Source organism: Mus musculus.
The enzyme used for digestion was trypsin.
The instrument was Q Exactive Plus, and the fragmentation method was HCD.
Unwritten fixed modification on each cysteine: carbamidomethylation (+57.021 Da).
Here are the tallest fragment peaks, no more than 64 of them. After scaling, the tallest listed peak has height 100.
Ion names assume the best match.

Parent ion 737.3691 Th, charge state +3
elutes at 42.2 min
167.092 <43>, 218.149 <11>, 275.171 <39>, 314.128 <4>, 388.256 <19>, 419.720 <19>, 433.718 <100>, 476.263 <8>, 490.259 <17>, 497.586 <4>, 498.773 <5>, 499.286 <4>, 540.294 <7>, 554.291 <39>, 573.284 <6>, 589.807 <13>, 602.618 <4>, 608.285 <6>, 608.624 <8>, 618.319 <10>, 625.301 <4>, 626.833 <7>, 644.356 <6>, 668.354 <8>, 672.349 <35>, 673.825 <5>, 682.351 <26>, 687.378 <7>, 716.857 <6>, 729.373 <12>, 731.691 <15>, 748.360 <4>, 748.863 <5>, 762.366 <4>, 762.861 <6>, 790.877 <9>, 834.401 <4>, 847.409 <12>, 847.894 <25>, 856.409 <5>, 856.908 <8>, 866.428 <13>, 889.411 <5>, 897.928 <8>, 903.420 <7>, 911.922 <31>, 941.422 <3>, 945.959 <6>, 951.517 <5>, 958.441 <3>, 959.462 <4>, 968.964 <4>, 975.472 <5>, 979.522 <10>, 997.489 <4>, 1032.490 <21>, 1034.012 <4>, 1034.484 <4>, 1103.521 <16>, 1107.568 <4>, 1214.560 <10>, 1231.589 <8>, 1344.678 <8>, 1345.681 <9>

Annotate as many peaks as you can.
y2 = 218.149 | y3 = 275.171 | y4 = 388.256 | y7 = 687.378 | y8 = 847.409 | y9 = 975.472 | y10 = 1032.490 | y11^2 = 573.284 | b11^2 = 682.351 | b12^2 = 762.366 | b13^2 = 790.877 | b14^2 = 847.894 | b15^2 = 911.922 | y5-NH3 = 499.286 | y9-NH3 = 958.441 | b11-H2O = 1345.681 | b15-NH3^2 = 903.420 | b16-H2O^2 = 959.462 | parent-NH3^3 = 731.691 | b12^2 M+1 = 762.861

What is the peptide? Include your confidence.
(+42.01)-M(+15.99)REIVHIQIGQCGNQIGAK, very likely

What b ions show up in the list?
b11, b12, b13, b14 and b15.